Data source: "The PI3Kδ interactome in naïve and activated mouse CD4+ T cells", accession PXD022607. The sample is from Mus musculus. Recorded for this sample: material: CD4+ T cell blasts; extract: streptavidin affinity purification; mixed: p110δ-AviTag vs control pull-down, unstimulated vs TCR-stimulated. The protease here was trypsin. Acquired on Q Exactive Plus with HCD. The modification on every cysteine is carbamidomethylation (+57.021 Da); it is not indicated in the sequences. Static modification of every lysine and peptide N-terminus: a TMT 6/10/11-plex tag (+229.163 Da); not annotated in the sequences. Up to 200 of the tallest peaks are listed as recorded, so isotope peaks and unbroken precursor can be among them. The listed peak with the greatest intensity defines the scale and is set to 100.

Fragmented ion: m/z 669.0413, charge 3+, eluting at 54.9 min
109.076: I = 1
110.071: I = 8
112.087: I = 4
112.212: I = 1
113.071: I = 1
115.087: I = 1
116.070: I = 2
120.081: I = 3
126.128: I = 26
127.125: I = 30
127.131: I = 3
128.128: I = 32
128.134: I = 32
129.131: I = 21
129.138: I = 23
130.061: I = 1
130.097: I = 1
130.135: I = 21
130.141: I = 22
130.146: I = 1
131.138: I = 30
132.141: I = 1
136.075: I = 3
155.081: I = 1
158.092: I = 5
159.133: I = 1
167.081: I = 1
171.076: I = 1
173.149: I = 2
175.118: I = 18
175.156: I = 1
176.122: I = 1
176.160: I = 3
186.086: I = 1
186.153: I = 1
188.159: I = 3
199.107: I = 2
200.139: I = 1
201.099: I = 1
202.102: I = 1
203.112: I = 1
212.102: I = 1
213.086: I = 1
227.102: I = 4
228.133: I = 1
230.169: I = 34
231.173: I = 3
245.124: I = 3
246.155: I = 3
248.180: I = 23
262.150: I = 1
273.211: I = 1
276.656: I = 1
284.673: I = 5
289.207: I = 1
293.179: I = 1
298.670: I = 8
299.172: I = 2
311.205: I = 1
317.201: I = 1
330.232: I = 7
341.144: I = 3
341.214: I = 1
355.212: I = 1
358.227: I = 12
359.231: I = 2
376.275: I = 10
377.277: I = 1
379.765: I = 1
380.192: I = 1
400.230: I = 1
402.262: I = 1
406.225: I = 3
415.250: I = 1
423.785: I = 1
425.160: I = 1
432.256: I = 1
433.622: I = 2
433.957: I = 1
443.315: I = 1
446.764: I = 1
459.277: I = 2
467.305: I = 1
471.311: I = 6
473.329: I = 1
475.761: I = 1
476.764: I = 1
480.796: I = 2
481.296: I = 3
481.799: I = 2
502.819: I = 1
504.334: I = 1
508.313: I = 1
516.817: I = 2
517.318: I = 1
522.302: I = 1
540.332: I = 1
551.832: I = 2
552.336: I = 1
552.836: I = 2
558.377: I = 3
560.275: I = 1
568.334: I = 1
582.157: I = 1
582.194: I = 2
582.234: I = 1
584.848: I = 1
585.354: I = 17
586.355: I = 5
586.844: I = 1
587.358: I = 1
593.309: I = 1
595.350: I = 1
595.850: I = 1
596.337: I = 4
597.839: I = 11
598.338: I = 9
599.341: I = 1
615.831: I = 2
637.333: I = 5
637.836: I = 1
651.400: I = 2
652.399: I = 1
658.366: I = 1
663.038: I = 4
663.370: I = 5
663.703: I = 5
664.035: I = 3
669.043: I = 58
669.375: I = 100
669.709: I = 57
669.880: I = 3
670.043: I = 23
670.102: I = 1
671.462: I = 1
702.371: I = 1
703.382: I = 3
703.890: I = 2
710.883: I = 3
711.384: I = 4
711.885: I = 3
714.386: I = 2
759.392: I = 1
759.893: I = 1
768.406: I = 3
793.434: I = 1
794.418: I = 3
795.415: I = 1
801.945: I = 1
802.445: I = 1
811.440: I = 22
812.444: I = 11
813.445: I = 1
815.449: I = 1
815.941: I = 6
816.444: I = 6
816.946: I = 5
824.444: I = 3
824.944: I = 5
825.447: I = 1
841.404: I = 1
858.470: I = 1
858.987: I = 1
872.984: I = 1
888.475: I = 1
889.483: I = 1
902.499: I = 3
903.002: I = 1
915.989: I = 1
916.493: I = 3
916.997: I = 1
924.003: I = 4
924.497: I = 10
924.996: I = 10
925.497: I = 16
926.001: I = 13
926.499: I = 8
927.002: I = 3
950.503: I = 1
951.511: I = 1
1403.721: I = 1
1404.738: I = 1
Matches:
1. QLNPENIRPGGPAGLSR [firm, 99%]
Modifications: only the fixed ones
Calculated monoisotopic mass: 2004.1068 Da
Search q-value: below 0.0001
Stretches of unproven order: P4-E5, I7-R8, P12-A13
Assigned peaks: 112.087 [imm(R-NH3)], 126.128 [reporter], 127.125 [reporter], 127.131 [reporter], 128.128 [reporter], 128.134 [reporter], 129.131 [reporter], 129.138 [reporter], 130.135 [reporter], 130.141 [reporter], 130.146 [reporter], 131.138 [reporter], 132.141 [reporter 13C], 155.081 [int. PG], 158.092 [y1-NH3], 175.118 [y1], 176.122 [y1 13C], 199.107 [int. PE-CO], 200.139 [int. LN-CO], 212.102 [int. NP], 227.102 [int. PE], 228.133 [int. LN], 230.169 [cleaved tag], 231.173 [cleaved tag 13C], 245.124 [y2-NH3], 262.150 [y2], 330.232 [a1], 341.144 [int. NPE], 358.227 [b1], 359.231 [b1 13C], 380.192 [int. PGGPA], 406.225 [y9^2], 432.256 [y4], 443.315 [a2], 471.311 [b2], 475.761 [y10-NH3^2], 568.334 [b3-NH3], 585.354 [b3], 586.355 [b3 13C], 587.358 [b3 13C2], 597.839 [b8^2], 598.338 [b8^2 13C], 663.038 [p-H2O^3], 663.370 [p-NH3^3], 663.703 [p-NH3^3 13C], 664.035 [p-NH3^3 13C2], 669.043 [p^3], 669.375 [p^3 13C], 669.709 [p^3 13C2], 670.043 [p^3 13C3], 702.371 [y14-NH3^2], 703.382 [b11^2], 703.890 [b11^2 13C], 710.883 [y14^2], 711.384 [y14^2 13C], 711.885 [y14^2 13C2], 714.386 [y8], 759.392 [y15-NH3^2], 759.893 [y15-NH3^2 13C], 793.434 [b5-H2O], 794.418 [b5-NH3], 795.415 [b5-NH3 13C], 811.440 [b5], 812.444 [b5 13C], 813.445 [b5 13C2], 815.449 [y16-H2O^2], 815.941 [b14^2], 816.444 [b14^2 13C], 816.946 [b14^2 13C2], 824.444 [y16^2], 824.944 [y16^2 13C], 825.447 [y16^2 13C2], 915.989 [b16^2], 925.497 [b6], 926.499 [b6 13C], 950.503 [y10-NH3], 951.511 [y10-NH3 13C], 1403.721 [y14-NH3]